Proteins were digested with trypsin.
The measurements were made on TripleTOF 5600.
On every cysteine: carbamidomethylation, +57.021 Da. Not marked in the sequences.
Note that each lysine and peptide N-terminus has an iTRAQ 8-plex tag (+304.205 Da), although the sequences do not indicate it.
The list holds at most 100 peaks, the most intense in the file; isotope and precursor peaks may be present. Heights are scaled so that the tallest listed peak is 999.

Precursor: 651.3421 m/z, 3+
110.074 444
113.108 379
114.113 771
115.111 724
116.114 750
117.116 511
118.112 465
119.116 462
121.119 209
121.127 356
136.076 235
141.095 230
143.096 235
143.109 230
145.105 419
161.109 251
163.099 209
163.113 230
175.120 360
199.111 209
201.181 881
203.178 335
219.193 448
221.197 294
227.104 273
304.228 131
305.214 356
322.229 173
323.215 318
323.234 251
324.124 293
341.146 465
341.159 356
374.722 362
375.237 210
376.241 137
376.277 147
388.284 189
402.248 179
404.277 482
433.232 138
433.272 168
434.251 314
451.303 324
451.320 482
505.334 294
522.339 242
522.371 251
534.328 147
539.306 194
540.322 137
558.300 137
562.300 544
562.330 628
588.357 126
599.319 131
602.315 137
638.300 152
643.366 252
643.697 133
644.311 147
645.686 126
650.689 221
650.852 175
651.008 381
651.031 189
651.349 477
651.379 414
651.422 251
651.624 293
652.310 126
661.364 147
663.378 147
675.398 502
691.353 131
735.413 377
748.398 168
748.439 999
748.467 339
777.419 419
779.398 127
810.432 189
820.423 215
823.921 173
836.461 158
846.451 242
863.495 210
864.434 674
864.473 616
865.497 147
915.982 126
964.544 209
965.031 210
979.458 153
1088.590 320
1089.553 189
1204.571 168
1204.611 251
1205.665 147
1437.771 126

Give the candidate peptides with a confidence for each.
{"VTTEEPQDPEAK": "very high"}

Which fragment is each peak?
451.320: y1, 748.439: y4, 374.722: y4^2+, 1088.590: y7, 404.277: b1, 505.334: b2, 735.413: b4, 864.473: b5, 1089.553: b7, 1204.611: b8, 588.357: b3-18, 846.451: b5-18, 376.277: a1, 836.461: a5, 645.686: prec-17^3+, 651.349: prec^3+, 113.108: reporter ion, 114.113: reporter ion, 115.111: reporter ion, 116.114: reporter ion, 117.116: reporter ion, 118.112: reporter ion, 119.116: reporter ion, 121.119: reporter ion

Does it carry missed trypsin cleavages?
It has none.